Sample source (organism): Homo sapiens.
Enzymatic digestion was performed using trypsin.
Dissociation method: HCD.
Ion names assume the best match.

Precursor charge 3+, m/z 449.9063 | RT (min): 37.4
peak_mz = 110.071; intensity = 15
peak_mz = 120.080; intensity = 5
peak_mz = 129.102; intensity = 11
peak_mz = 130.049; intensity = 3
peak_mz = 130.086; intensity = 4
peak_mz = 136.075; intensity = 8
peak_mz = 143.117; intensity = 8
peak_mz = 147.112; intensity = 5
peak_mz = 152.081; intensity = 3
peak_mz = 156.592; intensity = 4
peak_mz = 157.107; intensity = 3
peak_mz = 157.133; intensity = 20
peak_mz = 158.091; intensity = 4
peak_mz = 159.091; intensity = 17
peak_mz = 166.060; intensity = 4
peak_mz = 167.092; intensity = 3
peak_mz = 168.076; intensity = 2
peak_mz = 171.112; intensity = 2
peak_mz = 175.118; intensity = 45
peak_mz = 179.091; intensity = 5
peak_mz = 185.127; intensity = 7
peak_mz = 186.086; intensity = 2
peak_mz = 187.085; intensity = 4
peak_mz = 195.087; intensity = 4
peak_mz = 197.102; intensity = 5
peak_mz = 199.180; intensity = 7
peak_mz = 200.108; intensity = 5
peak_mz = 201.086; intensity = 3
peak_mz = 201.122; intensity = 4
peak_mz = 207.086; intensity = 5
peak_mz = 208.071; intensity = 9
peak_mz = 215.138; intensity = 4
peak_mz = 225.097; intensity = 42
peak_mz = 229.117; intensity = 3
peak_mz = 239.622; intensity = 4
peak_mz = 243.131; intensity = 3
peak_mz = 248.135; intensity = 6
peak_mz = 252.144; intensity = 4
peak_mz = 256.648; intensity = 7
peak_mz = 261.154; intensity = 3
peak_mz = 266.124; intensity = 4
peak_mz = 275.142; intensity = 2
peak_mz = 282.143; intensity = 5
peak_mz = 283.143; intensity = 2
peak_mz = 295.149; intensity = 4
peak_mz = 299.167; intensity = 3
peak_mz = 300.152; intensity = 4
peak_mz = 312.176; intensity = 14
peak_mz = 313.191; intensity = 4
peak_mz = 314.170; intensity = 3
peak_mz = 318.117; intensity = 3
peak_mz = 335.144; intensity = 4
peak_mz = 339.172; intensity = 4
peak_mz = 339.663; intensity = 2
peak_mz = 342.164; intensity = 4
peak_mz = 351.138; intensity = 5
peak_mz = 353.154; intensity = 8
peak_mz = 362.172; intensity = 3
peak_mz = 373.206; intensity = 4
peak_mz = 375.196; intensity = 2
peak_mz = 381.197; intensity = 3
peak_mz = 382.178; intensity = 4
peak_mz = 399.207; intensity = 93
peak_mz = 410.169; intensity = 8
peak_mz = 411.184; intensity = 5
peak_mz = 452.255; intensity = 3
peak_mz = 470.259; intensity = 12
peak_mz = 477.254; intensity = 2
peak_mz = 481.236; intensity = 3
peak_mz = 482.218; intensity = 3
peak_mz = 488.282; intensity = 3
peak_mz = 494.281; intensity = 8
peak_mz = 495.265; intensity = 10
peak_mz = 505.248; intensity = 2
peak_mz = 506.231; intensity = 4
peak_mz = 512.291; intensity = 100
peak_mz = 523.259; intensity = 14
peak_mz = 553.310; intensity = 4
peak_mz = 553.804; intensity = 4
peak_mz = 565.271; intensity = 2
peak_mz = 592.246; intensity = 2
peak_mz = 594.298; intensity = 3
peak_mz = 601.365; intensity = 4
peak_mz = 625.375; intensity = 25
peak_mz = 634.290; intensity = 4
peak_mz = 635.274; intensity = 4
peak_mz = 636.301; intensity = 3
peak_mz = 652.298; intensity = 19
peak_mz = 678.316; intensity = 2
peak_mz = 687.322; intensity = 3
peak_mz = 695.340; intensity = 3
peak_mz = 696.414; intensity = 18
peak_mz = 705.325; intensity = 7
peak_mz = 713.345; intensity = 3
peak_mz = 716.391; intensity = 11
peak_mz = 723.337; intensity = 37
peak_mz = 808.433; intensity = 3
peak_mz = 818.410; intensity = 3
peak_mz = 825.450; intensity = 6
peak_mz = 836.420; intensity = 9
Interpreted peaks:
175.118	y1
312.176	y2
156.592	y2++
399.207	y3
200.108	y3++
512.291	y4
256.648	y4++
625.375	y5
313.191	y5++
696.414	y6
825.450	y7
225.097	b2
353.154	b3
523.259	b5
652.298	b6
723.337	b7
362.172	b7++
836.420	b8
157.107	y1-H2O
158.091	y1-NH3
295.149	y2-NH3
381.197	y3-H2O
382.178	y3-NH3
494.281	y4-H2O
495.265	y4-NH3
248.135	y4-NH3++
808.433	y7-NH3
553.310	y10-H2O++
207.086	b2-H2O
335.144	b3-H2O
168.076	b3-H2O++
505.248	b5-H2O
506.231	b5-NH3
634.290	b6-H2O
635.274	b6-NH3
705.325	b7-H2O
818.410	b8-H2O
197.102	a2
695.340	a7
143.117	int GL-CO
157.133	int AL-CO
171.112	int GL
185.127	int AL
186.086	int QG
201.086	int EA
201.122	int LS
215.138	int LE-CO
243.131	int LE
266.124	int HQ
282.143	int GLE-H2O
299.167	int QGL
300.152	int GLE
314.170	int LEA
110.071	immonium H
Possible sequences:
1. SHQGLEALLSHR 99%
Mods: none; Source protein: Alpha-1,4-N-acetylglucosaminyltransferase (A4GNT, Q9UNA3); Position in protein: 38-49